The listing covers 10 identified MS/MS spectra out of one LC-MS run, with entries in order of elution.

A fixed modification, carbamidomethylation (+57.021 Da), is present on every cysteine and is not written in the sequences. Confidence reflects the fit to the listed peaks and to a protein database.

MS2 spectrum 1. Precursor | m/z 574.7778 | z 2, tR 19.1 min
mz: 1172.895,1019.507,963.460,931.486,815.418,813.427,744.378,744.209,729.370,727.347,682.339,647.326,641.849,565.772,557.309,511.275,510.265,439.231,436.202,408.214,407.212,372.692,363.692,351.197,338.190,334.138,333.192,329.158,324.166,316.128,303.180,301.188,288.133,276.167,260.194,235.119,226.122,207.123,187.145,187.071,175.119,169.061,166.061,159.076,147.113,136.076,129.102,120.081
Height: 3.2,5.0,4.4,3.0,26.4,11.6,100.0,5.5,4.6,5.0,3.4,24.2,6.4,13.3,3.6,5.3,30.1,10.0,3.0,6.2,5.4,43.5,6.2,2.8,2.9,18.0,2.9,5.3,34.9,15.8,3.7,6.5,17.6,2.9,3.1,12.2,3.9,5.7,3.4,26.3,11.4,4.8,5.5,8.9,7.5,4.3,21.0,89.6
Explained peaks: 175.119 y1 +R; 510.265 y4 +TAY; 647.326 y5 +H; 324.166 y5^2; 744.378 y6 +P; 372.692 y6^2; 815.418 y7 +A; 408.214 y7^2; 1019.507 y9 +GF; 187.071 b2 +EG; 334.138 b3 +F; 727.347 y6-NH3; 363.692 y6-H2O^2; 169.061 b2-H2O; 316.128 b3-H2O; 159.076 a2; 565.772 precursor-H2O^2; 207.123 int. PH-CO; 235.119 int. PH; 120.081 imm F; 136.076 imm Y
Rank 1: EGFAPHTAYR
Reliability: 0.99
Not ruled out: none close
Mods: none | Formula: C52H73N15O15 | Explained intensity: 76% | Observed mass: 1147.541 Da

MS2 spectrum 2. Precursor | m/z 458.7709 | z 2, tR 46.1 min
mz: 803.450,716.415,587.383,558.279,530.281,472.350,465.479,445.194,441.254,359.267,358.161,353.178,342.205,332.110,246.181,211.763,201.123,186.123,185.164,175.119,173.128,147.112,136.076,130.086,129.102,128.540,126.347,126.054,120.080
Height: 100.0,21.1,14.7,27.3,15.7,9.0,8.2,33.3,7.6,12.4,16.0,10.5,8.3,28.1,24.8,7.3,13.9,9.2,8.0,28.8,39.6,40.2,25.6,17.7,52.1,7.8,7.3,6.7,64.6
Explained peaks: 147.112 y1 +K; 246.181 y2 +V; 359.267 y3 +L; 472.350 y4 +L; 587.383 y5 +D; 716.415 y6 +E; 803.450 y7 +S; 201.123 b2 +IS; 445.194 b4 +ED; 558.279 b5 +L; 129.102 y1-H2O; 130.086 y1-NH3; 173.128 a2; 530.281 a5; 332.110 int. SED; 342.205 int. DLL; 358.161 int. EDL
Rank 1: ISEDLLVK
Reliability: 0.99
Not ruled out: none close
Mods: none | Formula: C41H73N9O14 | Explained intensity: 71% | Observed mass: 915.527 Da

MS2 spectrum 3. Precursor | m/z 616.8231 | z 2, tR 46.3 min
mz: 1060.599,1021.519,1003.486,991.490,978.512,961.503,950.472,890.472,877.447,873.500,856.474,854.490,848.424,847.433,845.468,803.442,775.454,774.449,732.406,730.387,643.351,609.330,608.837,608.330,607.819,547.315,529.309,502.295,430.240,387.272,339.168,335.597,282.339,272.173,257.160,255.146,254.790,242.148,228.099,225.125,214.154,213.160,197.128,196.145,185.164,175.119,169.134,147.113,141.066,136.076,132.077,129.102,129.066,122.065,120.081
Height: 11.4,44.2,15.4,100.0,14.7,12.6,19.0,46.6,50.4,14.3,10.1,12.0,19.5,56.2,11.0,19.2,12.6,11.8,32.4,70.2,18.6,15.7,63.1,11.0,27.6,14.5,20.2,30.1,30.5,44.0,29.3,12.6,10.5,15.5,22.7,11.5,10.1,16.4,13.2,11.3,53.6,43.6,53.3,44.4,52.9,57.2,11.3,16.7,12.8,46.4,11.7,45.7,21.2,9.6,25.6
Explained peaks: 175.119 y1 +R; 272.173 y2 +P; 430.240 y4 +SA; 529.309 y5 +V; 643.351 y6 +N; 730.387 y7 +S; 877.447 y8 +F; 991.490 y9 +N; 242.148 b2 +QI; 255.146 y2-NH3; 225.125 b2-NH3; 339.168 b3-NH3; 214.154 a2; 607.819 precursor-H2O^2; 120.081 imm F
Rank 1: QINFSNVSAPR
Reliability: 0.99
Not ruled out: none close
Mods: none | Formula: C53H85N17O17 | Explained intensity: 35% | Observed mass: 1231.632 Da

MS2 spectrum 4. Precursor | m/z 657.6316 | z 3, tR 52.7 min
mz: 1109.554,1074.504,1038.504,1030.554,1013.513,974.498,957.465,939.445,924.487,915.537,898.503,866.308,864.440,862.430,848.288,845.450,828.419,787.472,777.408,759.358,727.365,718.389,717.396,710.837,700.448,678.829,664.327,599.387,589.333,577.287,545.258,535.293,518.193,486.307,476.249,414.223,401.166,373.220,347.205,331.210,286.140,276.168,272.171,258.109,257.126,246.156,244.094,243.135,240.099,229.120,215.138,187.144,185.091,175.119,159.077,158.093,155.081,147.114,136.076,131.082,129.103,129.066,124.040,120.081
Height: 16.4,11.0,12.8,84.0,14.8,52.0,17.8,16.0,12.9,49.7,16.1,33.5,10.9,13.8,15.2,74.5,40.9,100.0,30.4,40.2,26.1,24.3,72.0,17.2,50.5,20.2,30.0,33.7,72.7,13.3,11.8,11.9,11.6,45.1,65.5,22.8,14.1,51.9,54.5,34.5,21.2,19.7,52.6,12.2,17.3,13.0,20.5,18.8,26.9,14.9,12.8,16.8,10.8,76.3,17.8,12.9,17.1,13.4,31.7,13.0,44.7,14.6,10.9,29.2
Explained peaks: 175.119 y1 +R; 276.168 y2 +T; 347.205 y3 +A; 476.249 y4 +E; 589.333 y5 +L; 717.396 y6 +Q; 845.450 y7 +Q; 974.498 y8 +E; 159.077 b2 +SA; 158.093 y1-NH3; 828.419 y7-NH3; 414.223 y7-H2O^2; 957.465 y8-NH3; 535.293 y9-H2O^2; 518.193 b5-CH4SO; 866.308 b9-H2O; 131.082 a2
Rank 1: SAM[+15.9949]M[+15.9949]EGSGTLEQQLEATR
Reliability: 0.99
Not ruled out: none close
Mods: oxidation on M3 and oxidation on M4 | Formula: C77H131N23O33S2 | Explained intensity: 35% | Observed mass: 1969.873 Da

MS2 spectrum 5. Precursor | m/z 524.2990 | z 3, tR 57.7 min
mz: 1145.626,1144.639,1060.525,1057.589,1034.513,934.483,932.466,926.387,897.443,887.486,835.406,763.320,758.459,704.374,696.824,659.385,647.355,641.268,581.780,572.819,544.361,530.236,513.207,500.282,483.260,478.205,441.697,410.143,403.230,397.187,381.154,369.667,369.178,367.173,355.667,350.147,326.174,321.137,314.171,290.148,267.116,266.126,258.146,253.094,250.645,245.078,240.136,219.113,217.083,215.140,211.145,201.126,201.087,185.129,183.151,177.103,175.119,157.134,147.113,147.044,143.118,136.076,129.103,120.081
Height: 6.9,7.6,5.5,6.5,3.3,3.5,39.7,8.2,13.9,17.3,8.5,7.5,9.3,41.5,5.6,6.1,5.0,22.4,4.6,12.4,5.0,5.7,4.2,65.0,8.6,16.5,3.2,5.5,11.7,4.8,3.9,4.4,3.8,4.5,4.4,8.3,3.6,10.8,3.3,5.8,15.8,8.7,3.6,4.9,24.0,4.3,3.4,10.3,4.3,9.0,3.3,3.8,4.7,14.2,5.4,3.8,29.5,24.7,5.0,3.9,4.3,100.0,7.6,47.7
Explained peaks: 147.113 y1 +K; 544.361 y4 +QIR; 659.385 y5 +D; 758.459 y6 +V; 887.486 y7 +E; 1057.589 y9 +GI; 1144.639 y10 +S; 572.819 y10^2; 185.129 b2 +LA; 314.171 b3 +E; 129.103 y1-H2O; 704.374 b13-NH3^2; 157.134 a2
Rank 1: LAELSGIEVDQIRK
Reliability: 0.99
Not ruled out: none close
Mods: none | Formula: C68H119N19O23 | Explained intensity: 21% | Observed mass: 1569.875 Da
Probably mixed in: YPDHQPMGFPLDR, 3+, precursor 524.91. Ions: 175.119 y1; 290.148 y2; 403.230 y3; 500.282 y4; 513.207 b4; 641.268 b5; 647.355 y5; 926.387 b8; 932.466 y8; 1060.525 y9

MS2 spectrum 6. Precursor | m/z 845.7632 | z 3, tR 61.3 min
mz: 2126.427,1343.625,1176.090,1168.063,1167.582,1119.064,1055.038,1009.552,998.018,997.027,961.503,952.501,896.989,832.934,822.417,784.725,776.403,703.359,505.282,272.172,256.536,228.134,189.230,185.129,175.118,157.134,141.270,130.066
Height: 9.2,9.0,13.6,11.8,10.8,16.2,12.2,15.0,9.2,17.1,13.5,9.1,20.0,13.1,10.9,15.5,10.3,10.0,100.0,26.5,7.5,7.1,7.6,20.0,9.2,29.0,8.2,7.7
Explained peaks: 175.118 y1 +R; 1009.552 y8; 505.282 y8^2; 776.403 y13^2; 832.934 y14^2 +L; 896.989 y15^2 +K; 961.503 y16^2 +E; 997.027 y17^2 +A; 1119.064 y19^2 +ED; 1176.090 y20^2 +N; 185.129 b2 +AL; 952.501 y16-H2O^2; 1167.582 y20-NH3^2; 157.134 a2; 228.134 int. LN
Rank 1: ALNEDAEKLIQEGDPNEPQLRR
Reliability: 0.90
Not ruled out: none close
Mods: none | Formula: C106H175N33O39 | Explained intensity: 68% | Observed mass: 2534.268 Da

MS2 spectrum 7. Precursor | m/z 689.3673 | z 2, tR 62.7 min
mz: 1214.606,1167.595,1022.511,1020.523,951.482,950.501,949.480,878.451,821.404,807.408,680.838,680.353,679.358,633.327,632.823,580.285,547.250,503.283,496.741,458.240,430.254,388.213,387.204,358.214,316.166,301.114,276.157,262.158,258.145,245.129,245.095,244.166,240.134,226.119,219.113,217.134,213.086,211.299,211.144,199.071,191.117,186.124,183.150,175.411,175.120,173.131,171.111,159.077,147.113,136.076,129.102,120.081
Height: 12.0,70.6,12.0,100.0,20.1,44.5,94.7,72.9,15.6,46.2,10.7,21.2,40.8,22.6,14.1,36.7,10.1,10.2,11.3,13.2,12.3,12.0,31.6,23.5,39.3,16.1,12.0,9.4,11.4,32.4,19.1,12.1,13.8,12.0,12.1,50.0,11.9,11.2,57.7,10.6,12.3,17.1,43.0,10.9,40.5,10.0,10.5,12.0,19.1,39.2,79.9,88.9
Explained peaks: 175.120 y1 +R; 580.285 y5; 679.358 y6 +V; 807.408 y7 +Q; 878.451 y8 +A; 949.480 y9 +A; 1020.523 y10 +A; 1167.595 y11 +F; 632.823 y12^2 +P; 211.144 b2 +LP; 358.214 b3 +F; 183.150 a2; 680.353 precursor-H2O^2; 191.117 int. FA-CO; 217.134 int. PF-CO; 219.113 int. FA; 245.129 int. PF; 316.166 int. PFA; 387.204 int. PFAA; 458.240 int. PFAAA; 120.081 imm F; 136.076 imm Y
Rank 1: LPFAAAQVGNAYR
Reliability: 0.99
Not ruled out: none close
Mods: none | Formula: C63H96N18O17 | Explained intensity: 67% | Observed mass: 1376.720 Da

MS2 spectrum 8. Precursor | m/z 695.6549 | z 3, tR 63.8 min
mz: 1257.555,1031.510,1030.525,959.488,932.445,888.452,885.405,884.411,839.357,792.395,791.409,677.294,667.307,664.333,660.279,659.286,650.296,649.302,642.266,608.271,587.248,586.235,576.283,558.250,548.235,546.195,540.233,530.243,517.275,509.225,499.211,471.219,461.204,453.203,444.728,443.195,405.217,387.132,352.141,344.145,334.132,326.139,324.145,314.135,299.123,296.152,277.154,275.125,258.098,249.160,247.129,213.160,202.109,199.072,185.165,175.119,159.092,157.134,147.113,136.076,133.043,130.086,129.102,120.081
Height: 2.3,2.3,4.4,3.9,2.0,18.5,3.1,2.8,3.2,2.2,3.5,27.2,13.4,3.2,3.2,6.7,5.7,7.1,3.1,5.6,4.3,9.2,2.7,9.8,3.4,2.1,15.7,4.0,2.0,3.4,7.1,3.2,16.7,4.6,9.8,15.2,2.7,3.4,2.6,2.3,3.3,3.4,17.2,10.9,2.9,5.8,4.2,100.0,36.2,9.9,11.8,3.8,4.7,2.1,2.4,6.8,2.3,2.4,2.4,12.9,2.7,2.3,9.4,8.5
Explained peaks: 147.113 y1 +K; 791.409 y6; 888.452 y7 +P; 444.728 y7^2; 959.488 y8 +A; 1030.525 y9 +A; 277.154 b2 +YI; 405.217 b3 +Q; 839.357 b7; 129.102 y1-H2O; 130.086 y1-NH3; 249.160 a2; 133.043 imm C(cam); 136.076 imm Y
Rank 1: YIQATDM[+15.9949]SEAAPECILEK
Reliability: 0.90
Not ruled out: none close
Mods: oxidation on M7 | Formula: C88H141N21O33S2 | Explained intensity: 17% | Observed mass: 2083.943 Da

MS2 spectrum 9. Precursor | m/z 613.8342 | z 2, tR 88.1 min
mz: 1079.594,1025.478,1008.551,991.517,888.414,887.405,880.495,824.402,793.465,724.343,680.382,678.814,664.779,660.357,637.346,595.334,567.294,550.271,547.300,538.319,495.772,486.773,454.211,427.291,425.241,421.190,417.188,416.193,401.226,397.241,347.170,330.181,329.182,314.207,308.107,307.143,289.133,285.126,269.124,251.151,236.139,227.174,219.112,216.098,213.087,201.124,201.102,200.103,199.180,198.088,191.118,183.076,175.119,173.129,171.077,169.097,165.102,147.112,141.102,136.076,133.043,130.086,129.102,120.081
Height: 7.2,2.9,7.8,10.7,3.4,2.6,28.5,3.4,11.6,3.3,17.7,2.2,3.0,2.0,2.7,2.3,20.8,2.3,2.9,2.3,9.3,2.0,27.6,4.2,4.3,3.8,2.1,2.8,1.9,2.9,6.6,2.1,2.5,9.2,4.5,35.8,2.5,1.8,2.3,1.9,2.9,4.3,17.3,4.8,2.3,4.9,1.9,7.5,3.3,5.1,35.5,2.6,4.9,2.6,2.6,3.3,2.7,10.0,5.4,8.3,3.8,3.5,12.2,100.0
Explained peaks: 147.112 y1 +K; 307.143 y2 +C; 454.211 y3 +F; 567.294 y4 +L; 680.382 y5 +L; 793.465 y6 +L; 397.241 y6^2; 880.495 y7 +S; 1008.551 y8 +Q; 1079.594 y9 +A; 219.112 b2 +FA; 347.170 b3 +Q; 129.102 y1-H2O; 130.086 y1-NH3; 289.133 y2-H2O; 550.271 y4-NH3; 991.517 y8-NH3; 495.772 y8-H2O^2; 201.102 b2-H2O; 416.193 b4-H2O; 191.118 a2; 173.129 int. SL-CO; 198.088 int. QS-H2O; 199.180 int. LL-CO; 200.103 int. AQ; 201.124 int. SL; 216.098 int. QS; 227.174 int. LL; 308.107 int. FC; 314.207 int. SLL; 329.182 int. QSL; 421.190 int. LFC; 427.291 int. SLLL; 120.081 imm F; 133.043 imm C(cam)
Rank 1: FAQSLLLFCK
Reliability: 0.99
Not ruled out: none close
Mods: only the fixed ones | Formula: C58H91N13O14S | Explained intensity: 83% | Observed mass: 1225.654 Da

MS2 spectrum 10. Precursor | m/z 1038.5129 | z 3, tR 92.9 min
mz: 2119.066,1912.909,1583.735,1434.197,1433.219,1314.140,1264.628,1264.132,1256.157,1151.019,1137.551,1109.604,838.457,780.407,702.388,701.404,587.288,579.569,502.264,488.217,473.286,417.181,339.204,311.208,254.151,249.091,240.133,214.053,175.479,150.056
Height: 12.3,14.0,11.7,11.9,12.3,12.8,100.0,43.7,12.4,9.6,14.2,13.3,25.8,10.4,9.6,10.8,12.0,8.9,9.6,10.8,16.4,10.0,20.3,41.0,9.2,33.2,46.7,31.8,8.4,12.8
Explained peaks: 473.286 y4; 701.404 y6 +LD; 838.457 y7 +H; 1109.604 y10 +ATV; 1912.909 y18; 1137.551 y21^2 +TFL; 1264.132 y24^2 +PGV; 417.181 b4; 488.217 b5 +A; 587.288 b6 +V; 254.151 int. VPG; 1264.628 y24^2 iso1
Rank 1: TMPSAVPGVTFLSGGQTEEDATVHLDAINR
Reliability: 0.90
Not ruled out: none close
Mods: none | Formula: C133H213N37O47S | Explained intensity: 47% | Observed mass: 3112.517 Da

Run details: Digestion protease: trypsin. The instrument was Q Exactive HF.